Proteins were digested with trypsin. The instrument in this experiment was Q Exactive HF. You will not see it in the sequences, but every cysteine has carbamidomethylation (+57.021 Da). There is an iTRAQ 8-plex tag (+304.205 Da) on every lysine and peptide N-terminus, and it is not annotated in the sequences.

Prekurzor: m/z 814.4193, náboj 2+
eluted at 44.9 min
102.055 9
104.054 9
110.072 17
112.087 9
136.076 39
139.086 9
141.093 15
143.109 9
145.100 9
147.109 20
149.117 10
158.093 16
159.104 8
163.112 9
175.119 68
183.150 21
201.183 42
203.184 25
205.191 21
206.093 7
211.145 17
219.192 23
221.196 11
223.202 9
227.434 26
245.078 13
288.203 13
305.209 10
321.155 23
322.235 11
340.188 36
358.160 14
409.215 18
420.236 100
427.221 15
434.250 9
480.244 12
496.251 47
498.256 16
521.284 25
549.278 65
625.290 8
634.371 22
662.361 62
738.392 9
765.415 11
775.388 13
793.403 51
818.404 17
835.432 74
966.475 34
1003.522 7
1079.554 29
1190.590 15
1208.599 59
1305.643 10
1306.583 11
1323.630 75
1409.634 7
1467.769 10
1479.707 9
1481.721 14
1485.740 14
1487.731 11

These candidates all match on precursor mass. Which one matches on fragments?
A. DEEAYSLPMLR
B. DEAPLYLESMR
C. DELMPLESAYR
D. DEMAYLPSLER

C.

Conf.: secure, 99%
Fragment assignments:
102.055,imm. E
104.054,imm. M
112.087,imm. R-NH3
136.076,imm. Y
158.093,y1-NH3+
175.119,y1+
183.150,PL-CO internal
211.145,PL internal
321.155,y2-NH3+
340.188,PLE internal
409.215,y3+
420.236,b1+
427.221,PLES internal
496.251,y4+
498.256,PLESA internal
521.284,a2+
549.278,b2+
625.290,y5+
634.371,a3+
662.361,b3+
738.392,y6+
765.415,a4+
775.388,b4-H2O+
793.403,b4+
818.404,y7-NH3+
835.432,y7+
966.475,y8+
1079.554,y9+
1190.590,y10-H2O+
1208.599,y10+